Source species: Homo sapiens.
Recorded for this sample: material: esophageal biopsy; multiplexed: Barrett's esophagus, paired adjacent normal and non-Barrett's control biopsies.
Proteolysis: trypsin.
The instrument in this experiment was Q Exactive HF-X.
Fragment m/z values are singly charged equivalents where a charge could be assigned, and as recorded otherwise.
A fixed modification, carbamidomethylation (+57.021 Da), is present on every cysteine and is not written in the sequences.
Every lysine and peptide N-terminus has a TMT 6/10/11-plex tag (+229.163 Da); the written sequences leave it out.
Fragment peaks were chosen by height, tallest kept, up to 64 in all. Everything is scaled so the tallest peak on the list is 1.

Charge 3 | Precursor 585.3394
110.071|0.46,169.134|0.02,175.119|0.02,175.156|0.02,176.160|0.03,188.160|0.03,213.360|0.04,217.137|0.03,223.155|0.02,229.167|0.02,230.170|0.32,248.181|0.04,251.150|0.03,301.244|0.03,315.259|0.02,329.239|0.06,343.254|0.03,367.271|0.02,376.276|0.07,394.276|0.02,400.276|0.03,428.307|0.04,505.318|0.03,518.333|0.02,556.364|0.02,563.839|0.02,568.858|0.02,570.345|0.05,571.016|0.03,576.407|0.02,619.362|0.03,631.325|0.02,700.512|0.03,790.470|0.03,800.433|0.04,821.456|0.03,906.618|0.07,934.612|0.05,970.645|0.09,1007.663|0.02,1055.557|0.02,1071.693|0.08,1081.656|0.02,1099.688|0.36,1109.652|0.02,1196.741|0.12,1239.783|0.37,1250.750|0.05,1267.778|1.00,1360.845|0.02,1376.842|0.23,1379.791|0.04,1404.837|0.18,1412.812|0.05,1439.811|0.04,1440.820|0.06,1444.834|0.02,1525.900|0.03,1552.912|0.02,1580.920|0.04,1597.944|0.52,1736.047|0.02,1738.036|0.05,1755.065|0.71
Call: VVQGKEPAHLMS, probability 98%
Mods: only the fixed ones
Molecular formula: C72[13C]8H134N18[15N]2O21S
Theoretical neutral mass: 1752.9962 Da
Precursor mass error: +0.1 ppm
Explained intensity: 57%
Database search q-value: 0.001
Precursor neutral mass: 1752.996 Da
Peptide ends: one end was not made by the enzyme
Order taken from the database: G4-K5, L10-S12
Identified fragments: 329.239 is b1, 428.307 is b2, 556.364 is b3, 970.645 is b5, 1099.688 is b6, 1196.741 is b7, 1267.778 is b8, 1404.837 is b9, 1250.750 is b8-NH3, 301.244 is a1, 1071.693 is a6, 1239.783 is a8, 1376.842 is a9, 223.155 is internal-HL-CO, 251.150 is internal-HL, 110.071 is imm H, 230.170 is tag ion